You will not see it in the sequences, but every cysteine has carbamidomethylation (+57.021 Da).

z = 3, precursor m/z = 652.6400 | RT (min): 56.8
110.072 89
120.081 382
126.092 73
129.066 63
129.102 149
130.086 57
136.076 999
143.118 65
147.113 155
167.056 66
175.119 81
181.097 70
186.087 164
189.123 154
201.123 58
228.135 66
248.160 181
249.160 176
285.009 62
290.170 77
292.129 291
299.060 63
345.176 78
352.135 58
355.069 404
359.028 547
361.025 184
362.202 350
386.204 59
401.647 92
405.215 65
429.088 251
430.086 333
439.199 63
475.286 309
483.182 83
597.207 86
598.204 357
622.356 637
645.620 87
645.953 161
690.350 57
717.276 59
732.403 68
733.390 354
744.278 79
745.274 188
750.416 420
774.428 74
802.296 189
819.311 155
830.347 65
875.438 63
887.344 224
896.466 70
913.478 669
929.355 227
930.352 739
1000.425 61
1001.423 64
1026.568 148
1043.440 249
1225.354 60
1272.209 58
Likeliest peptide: [Carbamyl]-GNHMDFGQLYQFLNTK (high)
Elemental formula: C87H126N24O26S
Monoisotopic mass: 1954.8996 Da
Error: -0.7 ppm
Intensity explained: 64%
Cleavages seen: 13 of 15
Source protein: RWD domain-containing protein 2B (RWDD2B, P57060)
Position in protein: 289-304
Fragment ions: 147.113 [y1], 248.160 [y2], 362.202 [y3], 475.286 [y4], 622.356 [y5], 750.416 [y6], 913.478 [y7], 1026.568 [y8], 352.135 [b3], 483.182 [b4], 598.204 [b5], 745.274 [b6], 802.296 [b7], 401.647 [b7 2+], 930.352 [b8], 1043.440 [b9], 129.102 [y1-H2O], 130.086 [y1-NH3], 345.176 [y3-NH3], 732.403 [y6-H2O], 733.390 [y6-NH3], 717.276 [a6], 186.087 [internal-GQ], 228.135 [internal-LN], 292.129 [internal-YQ], 405.215 [internal-QLY], 439.199 [internal-YQF], 110.072 [Imm-H], 120.081 [Imm-F], 136.076 [Imm-Y]

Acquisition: The sample was sourced from Homo sapiens. Digestion of the proteins employed trypsin. Note that fragmentation was by HCD.